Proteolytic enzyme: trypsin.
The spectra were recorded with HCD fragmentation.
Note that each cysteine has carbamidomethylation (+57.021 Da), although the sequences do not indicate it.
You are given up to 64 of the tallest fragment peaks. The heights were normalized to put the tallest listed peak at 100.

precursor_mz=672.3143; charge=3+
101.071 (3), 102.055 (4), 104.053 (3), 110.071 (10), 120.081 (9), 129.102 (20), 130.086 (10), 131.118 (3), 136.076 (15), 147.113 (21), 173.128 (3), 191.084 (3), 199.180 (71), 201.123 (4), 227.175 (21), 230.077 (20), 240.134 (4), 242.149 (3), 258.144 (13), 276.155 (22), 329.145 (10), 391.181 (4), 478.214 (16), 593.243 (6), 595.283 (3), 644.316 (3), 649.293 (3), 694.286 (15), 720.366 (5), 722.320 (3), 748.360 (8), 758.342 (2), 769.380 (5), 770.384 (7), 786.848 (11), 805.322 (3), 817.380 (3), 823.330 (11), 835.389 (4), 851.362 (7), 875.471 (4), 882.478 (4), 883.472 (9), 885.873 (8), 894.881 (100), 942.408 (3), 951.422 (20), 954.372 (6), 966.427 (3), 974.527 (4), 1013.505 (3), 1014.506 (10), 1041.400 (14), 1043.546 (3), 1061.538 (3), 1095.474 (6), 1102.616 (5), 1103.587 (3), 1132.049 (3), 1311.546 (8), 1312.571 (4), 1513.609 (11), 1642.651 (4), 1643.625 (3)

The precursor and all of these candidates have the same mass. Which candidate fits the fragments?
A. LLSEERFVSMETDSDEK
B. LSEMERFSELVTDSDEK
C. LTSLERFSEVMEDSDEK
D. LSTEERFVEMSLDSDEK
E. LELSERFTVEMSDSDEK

A
Per candidate, the matched b and y ions number 17 for A, 8 for B, 6 for C, 7 for D and 9 for E.

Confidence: confident
Peak assignments: 147.113 y1, 276.155 y2, 391.181 y3, 478.214 y4, 593.243 y5, 694.286 y6, 823.330 y7, 954.372 y8, 1041.400 y9, 722.320 y12(2+), 786.848 y13(2+), 851.362 y14(2+), 894.881 y15(2+), 951.422 y16(2+), 227.175 b2, 875.471 b7, 974.527 b8, 129.102 y1-H2O, 130.086 y1-NH3, 258.144 y2-H2O, 805.322 y7-H2O, 885.873 y15-H2O(2+), 942.408 y16-H2O(2+), 1043.546 b9-H2O, 199.180 a2, 173.128 int LS-CO, 201.123 int LS, 102.055 imm. E, 104.053 imm. M, 120.081 imm. F